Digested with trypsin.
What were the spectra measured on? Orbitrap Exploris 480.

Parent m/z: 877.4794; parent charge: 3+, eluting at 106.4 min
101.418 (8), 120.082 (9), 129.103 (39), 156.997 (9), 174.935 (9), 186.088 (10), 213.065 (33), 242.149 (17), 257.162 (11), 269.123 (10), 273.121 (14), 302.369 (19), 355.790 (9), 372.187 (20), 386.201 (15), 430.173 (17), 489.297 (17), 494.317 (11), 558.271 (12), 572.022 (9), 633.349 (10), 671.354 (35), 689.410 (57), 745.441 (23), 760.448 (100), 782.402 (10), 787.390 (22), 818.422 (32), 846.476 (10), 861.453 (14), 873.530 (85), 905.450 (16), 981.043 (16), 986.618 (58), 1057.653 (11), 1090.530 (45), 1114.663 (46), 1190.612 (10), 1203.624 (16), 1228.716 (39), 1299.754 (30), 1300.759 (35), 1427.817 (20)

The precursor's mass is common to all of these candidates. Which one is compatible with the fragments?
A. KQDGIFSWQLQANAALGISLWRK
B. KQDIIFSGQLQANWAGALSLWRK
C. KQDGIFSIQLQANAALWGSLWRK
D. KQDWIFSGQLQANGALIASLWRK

KQDWIFSGQLQANGALIASLWRK (D).

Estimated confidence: secure, 99%
Peak identities: y3 at 489.30, y5 at 689.41, y6 at 760.45, y7 at 873.53, y8 at 986.62, y9 at 1057.65, y10 at 1114.66, y11 at 1228.72, y12 at 1299.75, y13 at 1427.82, b2 at 257.16, b3 at 372.19, b4 at 558.27, b5 at 671.35, b6 at 818.42, b7 at 905.45, b9 at 1090.53, b10 at 1203.62, b14^2 at 787.39, y1-H2O at 129.10, GQ internal at 186.09, QL internal at 242.15, SGQ internal at 273.12, SGQL internal at 386.20, QDW internal at 430.17, Imm-F at 120.08, y12 13C at 1300.76